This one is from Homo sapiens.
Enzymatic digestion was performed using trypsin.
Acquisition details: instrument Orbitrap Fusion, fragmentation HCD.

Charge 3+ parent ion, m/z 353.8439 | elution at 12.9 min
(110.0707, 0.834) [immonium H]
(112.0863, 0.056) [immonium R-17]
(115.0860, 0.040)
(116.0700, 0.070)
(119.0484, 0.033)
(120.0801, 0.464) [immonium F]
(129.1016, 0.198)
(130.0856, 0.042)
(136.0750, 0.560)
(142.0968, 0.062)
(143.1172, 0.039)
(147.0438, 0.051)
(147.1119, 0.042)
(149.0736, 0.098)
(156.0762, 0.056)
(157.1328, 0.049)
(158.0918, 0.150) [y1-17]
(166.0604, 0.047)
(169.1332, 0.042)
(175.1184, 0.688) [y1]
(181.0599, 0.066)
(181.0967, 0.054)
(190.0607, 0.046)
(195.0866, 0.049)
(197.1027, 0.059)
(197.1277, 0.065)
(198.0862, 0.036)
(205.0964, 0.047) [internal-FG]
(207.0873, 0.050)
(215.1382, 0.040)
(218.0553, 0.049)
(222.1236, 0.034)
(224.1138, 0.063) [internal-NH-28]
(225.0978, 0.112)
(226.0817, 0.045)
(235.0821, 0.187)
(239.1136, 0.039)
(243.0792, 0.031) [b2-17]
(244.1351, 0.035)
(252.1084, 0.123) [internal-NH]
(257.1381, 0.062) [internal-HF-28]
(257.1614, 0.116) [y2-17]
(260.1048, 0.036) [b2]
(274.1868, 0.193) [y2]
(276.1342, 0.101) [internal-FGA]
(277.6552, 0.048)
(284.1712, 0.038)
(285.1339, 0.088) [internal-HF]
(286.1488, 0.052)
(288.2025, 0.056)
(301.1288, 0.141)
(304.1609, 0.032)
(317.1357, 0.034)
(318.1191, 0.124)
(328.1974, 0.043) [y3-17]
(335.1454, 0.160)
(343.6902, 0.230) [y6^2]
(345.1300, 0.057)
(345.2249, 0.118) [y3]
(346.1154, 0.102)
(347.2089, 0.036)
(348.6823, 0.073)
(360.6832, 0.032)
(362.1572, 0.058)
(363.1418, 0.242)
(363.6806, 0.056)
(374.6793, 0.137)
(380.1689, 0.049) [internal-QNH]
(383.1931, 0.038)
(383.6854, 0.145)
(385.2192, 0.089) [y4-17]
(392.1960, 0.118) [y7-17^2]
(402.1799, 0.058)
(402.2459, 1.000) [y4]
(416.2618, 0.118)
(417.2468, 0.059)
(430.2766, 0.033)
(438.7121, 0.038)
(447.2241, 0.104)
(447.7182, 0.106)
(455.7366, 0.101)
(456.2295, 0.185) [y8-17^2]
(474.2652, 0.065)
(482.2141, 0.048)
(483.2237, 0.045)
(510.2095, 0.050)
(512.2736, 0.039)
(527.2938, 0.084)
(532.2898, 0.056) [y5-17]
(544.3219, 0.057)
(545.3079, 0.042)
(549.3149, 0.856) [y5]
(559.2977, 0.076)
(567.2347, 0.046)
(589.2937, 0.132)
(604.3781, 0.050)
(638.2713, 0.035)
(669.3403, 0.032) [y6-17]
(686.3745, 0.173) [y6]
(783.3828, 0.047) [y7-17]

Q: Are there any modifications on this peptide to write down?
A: None.

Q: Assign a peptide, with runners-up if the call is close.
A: MQNHFGAVR
Reliability: 99%
Other possibilities: none in contention

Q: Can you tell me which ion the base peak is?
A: For m/z 402.2459, the assignment is y4: the last 4 residues (GAVR), charge 1+.

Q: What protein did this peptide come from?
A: Nucleoporin p54 (NUP54, Q7Z3B4), residues 440 to 448.

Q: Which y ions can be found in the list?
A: y1, y2, y3, y4, y5 and y6.

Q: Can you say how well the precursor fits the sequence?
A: m/z calculated: 353.8433. Resulting error: +1.8 ppm.